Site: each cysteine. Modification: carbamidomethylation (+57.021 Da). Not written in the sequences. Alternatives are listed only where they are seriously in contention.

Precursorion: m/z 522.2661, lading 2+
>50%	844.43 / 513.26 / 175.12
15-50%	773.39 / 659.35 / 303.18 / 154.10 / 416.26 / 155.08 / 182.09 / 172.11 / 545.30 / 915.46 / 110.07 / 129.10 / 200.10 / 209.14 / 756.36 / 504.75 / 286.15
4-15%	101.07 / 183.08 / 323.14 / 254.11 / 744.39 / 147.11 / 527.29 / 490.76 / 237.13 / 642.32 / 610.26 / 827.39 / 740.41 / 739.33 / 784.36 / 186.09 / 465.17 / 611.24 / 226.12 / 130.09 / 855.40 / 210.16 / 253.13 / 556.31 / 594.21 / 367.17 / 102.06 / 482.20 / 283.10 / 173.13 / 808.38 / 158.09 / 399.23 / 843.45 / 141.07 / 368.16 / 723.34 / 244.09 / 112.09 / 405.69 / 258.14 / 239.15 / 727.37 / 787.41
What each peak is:
- y1, 175.12
- y2, 303.18
- y3, 416.26
- y4, 545.30
- y5, 659.35
- y6, 773.39
- y7, 844.43
- y8, 915.46
- b2, 200.10
- y1-NH3, 158.09
- y2-NH3, 286.15
- y3-NH3, 399.23
- y4-H2O, 527.29
- y5-NH3, 642.32
- y6-NH3, 756.36
- y7-NH3, 827.39
- b2-H2O, 182.09
- b2-NH3, 183.08
- b3-H2O, 253.13
- b3-NH3, 254.11
- b4-H2O, 367.17
- b4-NH3, 368.16
- b5-NH3, 482.20
- b6-H2O, 610.26
- b6-NH3, 611.24
- b7-H2O, 723.34
- a1, 101.07
- a2, 172.11
- parent-H2O++, 513.26
- AN internal, 186.09
- NE internal, 244.09
- immonium E, 102.06
- immonium R-NH3, 112.09
Candidate: QAANNELQR (high)
Chemical formula: C41H70N16O16
Precursor mass error: +2.0 ppm
Share of listed intensity explained: 68%
Cleavages seen: 8 of 8
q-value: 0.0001
Observed mass: 1042.518 Da
Termini: one end was not made by the enzyme
Stretches of unproven order: none

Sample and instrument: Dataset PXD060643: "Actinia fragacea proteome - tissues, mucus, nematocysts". Sample from Actinia fragacea. Conditions of this sample: extract: SDT buffer protein extract, trypsin digest. For digestion, trypsin was used. The measurements used Q Exactive HF as the mass spectrometer and HCD for fragmentation.